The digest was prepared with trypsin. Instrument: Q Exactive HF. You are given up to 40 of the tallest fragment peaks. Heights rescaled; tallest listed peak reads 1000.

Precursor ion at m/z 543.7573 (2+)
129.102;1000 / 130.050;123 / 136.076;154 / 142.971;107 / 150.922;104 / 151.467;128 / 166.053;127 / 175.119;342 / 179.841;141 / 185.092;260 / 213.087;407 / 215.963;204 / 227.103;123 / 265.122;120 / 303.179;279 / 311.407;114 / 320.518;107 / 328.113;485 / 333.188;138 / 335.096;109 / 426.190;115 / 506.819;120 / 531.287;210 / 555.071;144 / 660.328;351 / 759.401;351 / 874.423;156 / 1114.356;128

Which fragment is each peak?
y1 +R 175.12
y2 +Q 303.18
y4 +VE 531.29
y5 +E 660.33
y6 +V 759.40
y7 +D 874.42
b2 +DP 213.09
b3 +D 328.11
a2 185.09

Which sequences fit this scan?
- DPDVEVEQR	0.99